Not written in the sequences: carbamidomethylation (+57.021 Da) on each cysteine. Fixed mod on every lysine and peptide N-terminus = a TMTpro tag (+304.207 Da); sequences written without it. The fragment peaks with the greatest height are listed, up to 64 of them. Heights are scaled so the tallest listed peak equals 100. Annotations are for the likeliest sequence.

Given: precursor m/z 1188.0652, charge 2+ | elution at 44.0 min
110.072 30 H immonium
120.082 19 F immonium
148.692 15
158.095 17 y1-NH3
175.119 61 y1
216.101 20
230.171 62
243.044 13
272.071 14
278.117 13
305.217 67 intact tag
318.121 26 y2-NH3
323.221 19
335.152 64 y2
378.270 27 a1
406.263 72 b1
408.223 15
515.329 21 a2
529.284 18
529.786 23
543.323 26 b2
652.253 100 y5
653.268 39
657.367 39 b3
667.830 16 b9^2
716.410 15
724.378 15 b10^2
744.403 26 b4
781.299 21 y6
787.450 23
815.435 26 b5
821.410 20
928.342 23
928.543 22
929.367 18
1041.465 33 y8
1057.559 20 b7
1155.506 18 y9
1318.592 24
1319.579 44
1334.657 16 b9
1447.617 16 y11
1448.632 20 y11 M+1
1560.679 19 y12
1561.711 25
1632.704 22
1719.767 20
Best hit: THNSALEYNIFEGMECR, confident
Explained intensity: 62% | Bonds covered: 14 of 16 | Observed mass: 2374.116 Da

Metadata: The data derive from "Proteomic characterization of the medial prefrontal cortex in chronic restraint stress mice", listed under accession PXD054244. Sample species: Mus musculus. Experimental condition: material: medial prefrontal cortex. Digestion was done with trypsin. The instrument in this experiment was Orbitrap Fusion Lumos.